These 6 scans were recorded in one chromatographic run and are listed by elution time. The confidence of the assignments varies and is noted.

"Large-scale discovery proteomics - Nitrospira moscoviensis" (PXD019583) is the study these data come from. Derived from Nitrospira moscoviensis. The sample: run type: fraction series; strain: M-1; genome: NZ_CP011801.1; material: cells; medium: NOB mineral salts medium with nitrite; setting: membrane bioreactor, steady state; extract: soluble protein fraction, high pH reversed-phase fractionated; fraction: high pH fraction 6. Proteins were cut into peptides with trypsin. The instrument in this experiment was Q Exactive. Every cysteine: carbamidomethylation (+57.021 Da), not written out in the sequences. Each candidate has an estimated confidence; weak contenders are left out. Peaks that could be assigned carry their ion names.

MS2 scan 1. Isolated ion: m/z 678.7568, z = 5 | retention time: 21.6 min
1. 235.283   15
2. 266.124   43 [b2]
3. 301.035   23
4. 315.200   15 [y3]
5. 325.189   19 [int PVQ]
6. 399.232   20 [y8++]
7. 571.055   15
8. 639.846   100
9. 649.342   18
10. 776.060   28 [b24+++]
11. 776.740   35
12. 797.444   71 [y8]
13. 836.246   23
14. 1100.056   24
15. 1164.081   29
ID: HQSAGQAAPTSRPASSRPSPPSAVHKPVQSAPAK with an M+2 precursor
Match probability: 0.60

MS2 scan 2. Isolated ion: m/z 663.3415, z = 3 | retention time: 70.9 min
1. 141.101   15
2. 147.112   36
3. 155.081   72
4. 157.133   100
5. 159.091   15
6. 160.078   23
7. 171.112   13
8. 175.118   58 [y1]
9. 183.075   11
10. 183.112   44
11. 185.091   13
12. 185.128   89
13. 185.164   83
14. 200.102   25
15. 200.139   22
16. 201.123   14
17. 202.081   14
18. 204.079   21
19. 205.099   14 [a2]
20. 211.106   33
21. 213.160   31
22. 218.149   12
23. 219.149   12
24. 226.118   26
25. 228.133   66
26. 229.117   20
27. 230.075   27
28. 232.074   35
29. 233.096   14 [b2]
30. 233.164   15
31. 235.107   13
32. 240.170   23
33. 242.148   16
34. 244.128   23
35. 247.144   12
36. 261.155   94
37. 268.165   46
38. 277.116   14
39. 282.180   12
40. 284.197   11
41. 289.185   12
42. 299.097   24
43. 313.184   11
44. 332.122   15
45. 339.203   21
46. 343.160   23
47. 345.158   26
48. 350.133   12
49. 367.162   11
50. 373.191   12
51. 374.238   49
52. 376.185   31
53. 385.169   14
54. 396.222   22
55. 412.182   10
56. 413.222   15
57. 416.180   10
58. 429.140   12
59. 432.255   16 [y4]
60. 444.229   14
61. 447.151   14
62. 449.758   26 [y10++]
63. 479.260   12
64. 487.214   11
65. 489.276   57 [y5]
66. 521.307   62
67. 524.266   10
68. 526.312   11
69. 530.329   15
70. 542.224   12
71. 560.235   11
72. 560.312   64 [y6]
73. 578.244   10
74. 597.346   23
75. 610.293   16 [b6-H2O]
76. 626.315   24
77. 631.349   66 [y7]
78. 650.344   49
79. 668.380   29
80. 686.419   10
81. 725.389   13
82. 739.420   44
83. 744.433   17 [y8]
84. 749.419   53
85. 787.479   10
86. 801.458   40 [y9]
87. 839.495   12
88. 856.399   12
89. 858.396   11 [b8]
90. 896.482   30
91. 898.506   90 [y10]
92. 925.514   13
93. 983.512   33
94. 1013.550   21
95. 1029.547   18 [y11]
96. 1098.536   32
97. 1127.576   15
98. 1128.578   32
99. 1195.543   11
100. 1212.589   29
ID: MTPGIQTEVMPGLAAGSVAR with an M+2 precursor
Match probability: 0.99
Mods: none; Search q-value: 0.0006; Protein's organism: Nitrospira moscoviensis

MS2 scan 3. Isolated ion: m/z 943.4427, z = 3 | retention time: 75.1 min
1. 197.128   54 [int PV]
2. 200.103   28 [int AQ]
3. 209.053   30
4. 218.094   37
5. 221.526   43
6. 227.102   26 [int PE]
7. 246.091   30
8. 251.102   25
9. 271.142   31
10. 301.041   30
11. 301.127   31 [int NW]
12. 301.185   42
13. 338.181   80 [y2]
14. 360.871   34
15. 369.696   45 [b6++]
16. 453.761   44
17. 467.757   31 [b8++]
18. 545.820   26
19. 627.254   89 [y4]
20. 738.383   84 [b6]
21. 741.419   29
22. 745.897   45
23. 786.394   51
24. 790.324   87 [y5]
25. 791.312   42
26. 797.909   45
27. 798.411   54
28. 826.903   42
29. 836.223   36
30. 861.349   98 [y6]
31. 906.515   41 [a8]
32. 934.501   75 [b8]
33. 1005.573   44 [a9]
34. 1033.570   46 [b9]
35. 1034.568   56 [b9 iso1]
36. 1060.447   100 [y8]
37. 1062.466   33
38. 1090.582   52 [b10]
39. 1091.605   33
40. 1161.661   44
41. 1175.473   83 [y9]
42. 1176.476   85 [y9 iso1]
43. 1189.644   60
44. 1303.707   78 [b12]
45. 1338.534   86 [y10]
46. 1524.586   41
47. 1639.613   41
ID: LNRPEQPVVGVNWYDAQAYCEYR with an M+1 precursor
Match probability: 0.99
Mods: only the fixed ones; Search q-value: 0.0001; Protein's organism: Nitrospira moscoviensis

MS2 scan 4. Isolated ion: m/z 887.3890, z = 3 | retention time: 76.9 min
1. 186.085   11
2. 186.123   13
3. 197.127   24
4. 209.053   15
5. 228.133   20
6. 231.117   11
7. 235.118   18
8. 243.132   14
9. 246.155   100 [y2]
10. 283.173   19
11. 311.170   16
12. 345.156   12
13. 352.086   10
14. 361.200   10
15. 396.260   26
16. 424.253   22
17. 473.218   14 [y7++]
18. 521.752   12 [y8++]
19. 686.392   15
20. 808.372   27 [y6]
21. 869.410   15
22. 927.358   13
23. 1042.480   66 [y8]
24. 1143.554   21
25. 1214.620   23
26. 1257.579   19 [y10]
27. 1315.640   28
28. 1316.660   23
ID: M[+15.9949]TSDLHELEAQMSQPHFWNDAR with an M+1 precursor
Match probability: 0.30
Alternative assignments: MTSDLHELEAQM[+15.9949]SQPHFWNDAR with an M+1 precursor, probability 0.25
Same sequence; the site is what is uncertain.

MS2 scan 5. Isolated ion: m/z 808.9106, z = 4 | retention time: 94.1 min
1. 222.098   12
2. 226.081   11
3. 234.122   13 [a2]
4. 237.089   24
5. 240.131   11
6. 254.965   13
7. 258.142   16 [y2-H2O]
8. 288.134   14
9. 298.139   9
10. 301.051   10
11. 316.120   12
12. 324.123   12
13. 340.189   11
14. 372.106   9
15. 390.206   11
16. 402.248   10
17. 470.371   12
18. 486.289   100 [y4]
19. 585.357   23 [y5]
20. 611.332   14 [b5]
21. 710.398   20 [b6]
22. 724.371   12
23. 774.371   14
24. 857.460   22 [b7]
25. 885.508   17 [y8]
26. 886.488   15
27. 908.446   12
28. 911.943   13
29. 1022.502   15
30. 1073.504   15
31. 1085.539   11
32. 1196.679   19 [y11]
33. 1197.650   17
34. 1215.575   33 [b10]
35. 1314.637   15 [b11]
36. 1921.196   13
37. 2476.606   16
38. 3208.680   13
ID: NFIHVVFDNEVYGTTGNQPTISNVVPLEK with an M+1 precursor
Match probability: 0.85
Mods: none; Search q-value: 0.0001; Protein's organism: Nitrospira moscoviensis

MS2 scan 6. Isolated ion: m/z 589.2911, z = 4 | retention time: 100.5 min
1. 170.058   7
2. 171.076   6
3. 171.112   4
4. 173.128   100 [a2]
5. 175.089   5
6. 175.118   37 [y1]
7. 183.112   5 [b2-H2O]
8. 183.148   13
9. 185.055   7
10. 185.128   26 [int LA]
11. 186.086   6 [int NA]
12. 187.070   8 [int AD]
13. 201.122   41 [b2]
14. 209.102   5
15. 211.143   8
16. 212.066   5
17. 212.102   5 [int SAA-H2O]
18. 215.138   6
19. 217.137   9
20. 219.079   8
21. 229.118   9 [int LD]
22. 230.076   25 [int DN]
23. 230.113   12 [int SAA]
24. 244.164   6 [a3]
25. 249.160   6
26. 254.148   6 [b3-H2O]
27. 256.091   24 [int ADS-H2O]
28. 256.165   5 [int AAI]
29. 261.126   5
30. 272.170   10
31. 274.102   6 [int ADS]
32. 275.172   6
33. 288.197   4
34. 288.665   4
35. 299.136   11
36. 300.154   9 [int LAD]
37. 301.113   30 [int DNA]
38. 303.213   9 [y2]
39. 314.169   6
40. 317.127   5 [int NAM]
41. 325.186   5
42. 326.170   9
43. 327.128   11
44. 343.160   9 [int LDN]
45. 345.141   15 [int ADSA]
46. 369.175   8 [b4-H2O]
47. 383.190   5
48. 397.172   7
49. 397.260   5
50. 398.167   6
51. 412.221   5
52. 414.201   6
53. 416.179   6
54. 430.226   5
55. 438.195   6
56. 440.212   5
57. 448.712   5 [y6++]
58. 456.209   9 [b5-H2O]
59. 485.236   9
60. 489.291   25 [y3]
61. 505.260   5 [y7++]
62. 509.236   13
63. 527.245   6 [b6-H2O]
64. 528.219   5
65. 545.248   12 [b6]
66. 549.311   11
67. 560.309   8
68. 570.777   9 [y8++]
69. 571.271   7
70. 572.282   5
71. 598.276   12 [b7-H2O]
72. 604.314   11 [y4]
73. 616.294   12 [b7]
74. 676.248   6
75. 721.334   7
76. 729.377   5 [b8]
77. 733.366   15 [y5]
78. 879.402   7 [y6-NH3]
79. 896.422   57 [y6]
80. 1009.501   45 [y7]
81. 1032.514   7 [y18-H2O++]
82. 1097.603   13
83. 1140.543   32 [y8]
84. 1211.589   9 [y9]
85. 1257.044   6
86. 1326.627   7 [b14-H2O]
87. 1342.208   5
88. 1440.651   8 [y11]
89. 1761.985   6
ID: SLADSAAIALDNAMLYEDWKR with an M+1 precursor
Match probability: 0.98
Mods: none; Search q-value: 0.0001; Protein's organism: Nitrospira moscoviensis